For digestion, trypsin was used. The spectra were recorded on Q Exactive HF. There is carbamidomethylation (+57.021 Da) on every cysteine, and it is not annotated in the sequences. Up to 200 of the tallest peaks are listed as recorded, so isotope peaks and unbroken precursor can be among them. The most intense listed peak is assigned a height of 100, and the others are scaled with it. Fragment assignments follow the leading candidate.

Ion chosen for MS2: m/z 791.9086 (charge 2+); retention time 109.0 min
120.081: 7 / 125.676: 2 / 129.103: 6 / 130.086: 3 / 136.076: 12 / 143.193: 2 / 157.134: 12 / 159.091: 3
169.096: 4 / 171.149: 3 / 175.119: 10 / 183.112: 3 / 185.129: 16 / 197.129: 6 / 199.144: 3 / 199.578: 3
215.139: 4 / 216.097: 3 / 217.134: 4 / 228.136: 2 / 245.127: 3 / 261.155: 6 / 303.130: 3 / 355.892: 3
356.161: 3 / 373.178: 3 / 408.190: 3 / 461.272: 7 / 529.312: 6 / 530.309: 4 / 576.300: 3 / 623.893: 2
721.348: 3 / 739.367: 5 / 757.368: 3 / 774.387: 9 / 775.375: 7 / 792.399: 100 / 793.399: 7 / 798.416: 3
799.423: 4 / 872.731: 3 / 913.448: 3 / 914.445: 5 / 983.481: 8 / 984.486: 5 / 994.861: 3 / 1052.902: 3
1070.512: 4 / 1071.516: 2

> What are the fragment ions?
y3 +GGK	261.155
y5 +SL	461.272
y6 +N(deam)	576.300
y7 +Y	739.367
y9 +PF	983.481
y10 +S	1070.512
b2 +IA	185.129
y1-H2O	129.103
y1-NH3	130.086
y7-H2O	721.348
a2	157.134
internal IT-H2O	197.129
internal IT	215.139
internal TN	216.097
internal PF-CO	217.134
internal LGG	228.136
internal PF	245.127
internal TNS	303.130
internal PFY	408.190
immonium F	120.081
immonium Y	136.076
y9 isotope	984.486
y10 isotope	1071.516

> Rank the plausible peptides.
  IAITNSPFYN(deam)SLGGK (confidence 0.99)

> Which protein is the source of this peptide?
Conjugal transfer protein (pilX4, B1VJ47, Proteus mirabilis), residues 306 to 320.